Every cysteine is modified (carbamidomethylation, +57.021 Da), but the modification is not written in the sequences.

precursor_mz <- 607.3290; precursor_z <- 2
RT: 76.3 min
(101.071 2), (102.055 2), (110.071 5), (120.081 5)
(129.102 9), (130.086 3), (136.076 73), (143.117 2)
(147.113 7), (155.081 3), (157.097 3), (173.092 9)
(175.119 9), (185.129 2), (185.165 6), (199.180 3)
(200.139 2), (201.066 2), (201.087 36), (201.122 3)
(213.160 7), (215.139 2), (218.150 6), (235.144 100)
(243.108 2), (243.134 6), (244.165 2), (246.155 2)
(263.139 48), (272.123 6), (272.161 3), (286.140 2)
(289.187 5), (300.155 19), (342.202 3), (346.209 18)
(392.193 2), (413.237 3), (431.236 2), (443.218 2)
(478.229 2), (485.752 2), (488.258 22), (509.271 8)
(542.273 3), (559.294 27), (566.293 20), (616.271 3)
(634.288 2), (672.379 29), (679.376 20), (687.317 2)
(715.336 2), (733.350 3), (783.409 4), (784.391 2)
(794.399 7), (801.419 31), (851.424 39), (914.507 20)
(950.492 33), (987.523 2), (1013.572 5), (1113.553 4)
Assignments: 175.119 y1 +R; 246.155 y2 +A; 431.236 y4 +NA; 488.258 y5 +G; 559.294 y6 +A; 672.379 y7 +L; 801.419 y8 +E; 914.507 y9 +L; 1013.572 y10 +V; 201.087 b2 +AE; 300.155 b3 +V; 413.237 b4 +L; 784.391 y8-NH3; 950.492 b10-H2O; 173.092 a2; 272.161 a3; 243.108 internal-AGN; 342.202 internal-EVL; 102.055 imm E
Interpretation: AEVLELAGNAAR
Conf.: high, 99%
Modifications: none
Theoretical neutral mass: 1212.6463 Da
Mass error: -2.3 ppm
Share of listed intensity explained: 36%
Cleavages seen: 9 of 11
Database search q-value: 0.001
Neutral mass: 1212.643 Da
Termini: one end was not made by the enzyme
Residues whose order the peaks leave open: A1-E2, N9-A10

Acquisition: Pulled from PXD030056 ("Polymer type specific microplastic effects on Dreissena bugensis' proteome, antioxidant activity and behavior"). The sample was sourced from Dreissena rostriformis bugensis. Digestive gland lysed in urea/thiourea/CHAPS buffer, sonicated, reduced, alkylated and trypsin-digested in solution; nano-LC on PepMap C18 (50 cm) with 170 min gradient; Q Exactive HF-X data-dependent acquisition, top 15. Experimental condition: material: digestive gland. Protein cleavage by trypsin. These spectra were measured on Q Exactive HF-X.